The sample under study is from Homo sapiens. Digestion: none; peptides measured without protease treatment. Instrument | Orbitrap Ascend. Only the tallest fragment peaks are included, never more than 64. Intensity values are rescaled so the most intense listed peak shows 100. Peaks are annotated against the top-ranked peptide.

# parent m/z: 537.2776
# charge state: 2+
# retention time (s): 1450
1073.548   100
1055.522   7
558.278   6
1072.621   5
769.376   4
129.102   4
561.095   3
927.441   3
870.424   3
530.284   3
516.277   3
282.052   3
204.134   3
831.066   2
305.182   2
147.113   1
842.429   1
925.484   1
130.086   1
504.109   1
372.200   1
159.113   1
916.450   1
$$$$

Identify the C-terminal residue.
K (lysine).

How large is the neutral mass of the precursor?
Take the m/z, subtract 1.00728, multiply what remains by 2, and you get 1072.541 Da.

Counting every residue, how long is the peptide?
Length: 9 residues.

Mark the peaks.
* 147.113 = y1
* 204.134 = y2
* 305.182 = y3
* 516.277 = y5
* 372.200 = b3
* 558.278 = b4
* 769.376 = b6
* 870.424 = b7
* 927.441 = b8
* 129.102 = y1-H2O
* 130.086 = y1-NH3
* 530.284 = a4
* 842.429 = a7
* 1073.548 = precursor

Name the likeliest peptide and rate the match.
RTNWPNTGK, 99%

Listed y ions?
y1, y2, y3 and y5.

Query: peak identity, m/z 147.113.
It is y1 at m/z 147.113: the last residue (K), charge 1+.

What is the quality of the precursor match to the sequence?
Against the calculated m/z of 537.2780, the error is -0.7 ppm.

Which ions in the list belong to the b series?
b3, b4, b6, b7 and b8.